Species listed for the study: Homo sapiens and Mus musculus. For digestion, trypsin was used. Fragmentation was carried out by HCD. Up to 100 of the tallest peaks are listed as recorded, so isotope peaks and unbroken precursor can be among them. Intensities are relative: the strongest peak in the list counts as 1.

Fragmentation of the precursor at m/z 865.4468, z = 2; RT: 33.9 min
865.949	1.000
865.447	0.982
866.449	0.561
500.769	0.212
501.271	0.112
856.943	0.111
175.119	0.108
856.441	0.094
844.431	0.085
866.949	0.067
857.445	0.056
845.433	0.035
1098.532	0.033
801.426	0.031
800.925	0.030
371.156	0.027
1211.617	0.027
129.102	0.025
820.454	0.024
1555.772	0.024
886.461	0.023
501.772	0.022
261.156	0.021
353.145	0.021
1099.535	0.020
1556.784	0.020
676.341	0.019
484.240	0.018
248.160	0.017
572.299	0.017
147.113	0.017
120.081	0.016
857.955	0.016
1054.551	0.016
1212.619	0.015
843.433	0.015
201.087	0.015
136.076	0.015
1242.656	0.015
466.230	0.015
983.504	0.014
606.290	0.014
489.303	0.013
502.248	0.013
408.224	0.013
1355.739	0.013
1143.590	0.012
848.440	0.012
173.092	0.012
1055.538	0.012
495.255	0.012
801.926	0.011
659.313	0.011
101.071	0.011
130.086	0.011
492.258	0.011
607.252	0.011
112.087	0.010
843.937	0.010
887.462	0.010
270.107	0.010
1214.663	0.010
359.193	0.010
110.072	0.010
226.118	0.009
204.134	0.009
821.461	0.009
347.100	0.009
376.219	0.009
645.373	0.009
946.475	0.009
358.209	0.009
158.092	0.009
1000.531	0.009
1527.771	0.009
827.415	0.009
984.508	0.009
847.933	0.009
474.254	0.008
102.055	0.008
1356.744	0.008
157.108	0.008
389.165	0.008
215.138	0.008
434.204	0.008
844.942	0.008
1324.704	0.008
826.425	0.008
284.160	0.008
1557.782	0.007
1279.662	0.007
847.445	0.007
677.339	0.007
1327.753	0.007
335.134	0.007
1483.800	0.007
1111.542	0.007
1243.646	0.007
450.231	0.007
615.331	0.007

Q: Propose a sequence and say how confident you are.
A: EASTLIDRPAPQFER [0.99]

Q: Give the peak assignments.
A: imm Q (101.071), a1 (102.055), imm R-NH3 (112.087), imm F (120.081), y1-H2O (157.108), y1-NH3 (158.092), a2 (173.092), y1 (175.119), b2 (201.087), int(TL) (215.138), int(PQ) (226.118), b3-H2O (270.107), b4-H2O (371.156), b4 (389.165), y3-NH3 (434.204), a5 (474.254), b5-H2O (484.240), b9^2 (492.258), y8^2 (500.769), y8^2 iso1 (501.271), y8^2 iso2 (501.772), b5 (502.248), b6 (615.331), y5-NH3 (659.313), y5 (676.341), y5 iso1 (677.339), y14^2 (800.925), y14^2 iso1 (801.426), y14^2 iso2 (801.926), y7-H2O (826.425), y7 (844.431), y7 iso1 (845.433), p-H2O^2 (856.441), p-H2O^2 iso1 (856.943), p-H2O^2 iso2 (857.445), p-H2O^2 iso3 (857.955), p^2 (865.447), p^2 iso1 (865.949), p^2 iso2 (866.449), p^2 iso3 (866.949), b8 (886.461), b8 iso1 (887.462), y8 (1000.531), b10 (1054.551), y9-NH3 (1098.532), y9-NH3 iso1 (1099.535), y10-NH3 (1211.617), y10-NH3 iso1 (1212.619), b12 (1279.662), y11-NH3 (1324.704), a14 (1527.771), b14 (1555.772), b14 iso1 (1556.784), b14 iso2 (1557.782)

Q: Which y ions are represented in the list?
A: y1, y5, y7, y8 and y14.

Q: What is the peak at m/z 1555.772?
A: mz=1555.772; ion=b14; description=the first 14 residues (EASTLIDRPAPQFE), charge 1+

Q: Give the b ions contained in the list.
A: b2, b4, b5, b6, b8, b9, b10, b12 and b14.